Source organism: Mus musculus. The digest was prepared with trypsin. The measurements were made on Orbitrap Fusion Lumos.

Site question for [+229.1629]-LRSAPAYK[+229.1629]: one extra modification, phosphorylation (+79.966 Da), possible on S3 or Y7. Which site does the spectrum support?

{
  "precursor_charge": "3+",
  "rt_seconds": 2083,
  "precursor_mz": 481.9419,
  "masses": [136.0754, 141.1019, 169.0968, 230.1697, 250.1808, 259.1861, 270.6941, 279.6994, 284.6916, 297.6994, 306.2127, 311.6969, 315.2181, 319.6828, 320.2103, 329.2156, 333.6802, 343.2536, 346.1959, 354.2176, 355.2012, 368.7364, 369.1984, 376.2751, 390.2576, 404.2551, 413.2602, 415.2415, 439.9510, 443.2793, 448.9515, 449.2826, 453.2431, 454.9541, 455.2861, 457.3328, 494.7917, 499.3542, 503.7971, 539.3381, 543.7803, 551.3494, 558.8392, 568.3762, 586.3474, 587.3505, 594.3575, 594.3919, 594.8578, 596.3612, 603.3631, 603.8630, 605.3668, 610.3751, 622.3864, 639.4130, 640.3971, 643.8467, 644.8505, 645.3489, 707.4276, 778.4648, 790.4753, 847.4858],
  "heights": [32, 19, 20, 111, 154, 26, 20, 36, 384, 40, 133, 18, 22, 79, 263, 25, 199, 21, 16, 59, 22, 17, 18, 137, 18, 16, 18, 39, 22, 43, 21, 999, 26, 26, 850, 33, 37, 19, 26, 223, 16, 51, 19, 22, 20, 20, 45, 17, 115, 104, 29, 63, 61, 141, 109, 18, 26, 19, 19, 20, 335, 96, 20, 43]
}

The site is S3, and the peptide is written [+229.1629]-LRS[+79.9663]APAYK[+229.1629]. The fragment evidence, b(3)++ at 333.6802, y(2) at 539.3381 and y(4) at 707.4276, agrees with S3 but not with Y7.

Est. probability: 99%
Peak annotations:
mz,ion
376.2751,y(1)
539.3381,y(2)
610.3751,y(3)
707.4276,y(4)
354.2176,y(4)++
778.4648,y(5)
343.2536,b(1)
499.3542,b(2)
250.1808,b(2)++
333.6802,b(3)++
369.1984,b(4)++
453.2431,b(6)++
847.4858,y(6)-H3PO4
568.3762,b(3)-H3PO4
284.6916,b(3)-H3PO4++
639.4130,b(4)-H3PO4
320.2103,b(4)-H3PO4++
368.7364,b(5)-H3PO4++
404.2551,b(6)-H3PO4++
449.2826,parent-H3PO4+++
141.1019,internal AP-CO
169.0968,internal AP
136.0754,Y immonium
230.1697,whole tag